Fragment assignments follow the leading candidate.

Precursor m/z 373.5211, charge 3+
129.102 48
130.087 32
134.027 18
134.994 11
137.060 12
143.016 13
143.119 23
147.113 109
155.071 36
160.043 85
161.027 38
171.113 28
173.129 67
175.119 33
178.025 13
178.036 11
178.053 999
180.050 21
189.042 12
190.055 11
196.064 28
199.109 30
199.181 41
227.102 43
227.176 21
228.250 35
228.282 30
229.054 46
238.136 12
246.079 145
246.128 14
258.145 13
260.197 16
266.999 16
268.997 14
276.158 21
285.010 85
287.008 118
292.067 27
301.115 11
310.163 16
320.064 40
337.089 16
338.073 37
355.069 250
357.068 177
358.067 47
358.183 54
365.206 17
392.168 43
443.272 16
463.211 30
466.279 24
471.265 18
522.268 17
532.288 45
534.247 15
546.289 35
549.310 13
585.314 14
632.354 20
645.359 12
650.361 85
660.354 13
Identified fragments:
- 175.119: y1
- 358.183: b3
- 392.168: y3
- 443.272: a4
- 463.211: y4
- 471.265: b4
- 534.247: y5
- 585.314: b5
Potential peptides:
#1 RSNLNAAGC[Carbamidomethyl]R (probable, 90%)
Modifications: carbamidomethylation on C9
Formula: C42H75N19O15S
Mass error: +0.4 ppm
Bond coverage: 6 of 9
Neutral mass: 1117.541 Da
Order not shown by the fragments: R1-N3, G8-C9

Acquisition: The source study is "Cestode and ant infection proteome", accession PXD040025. Sample origin: Temnothorax nylanderi. Protease: trypsin. Which instrument and fragmentation? Q Exactive HF and HCD.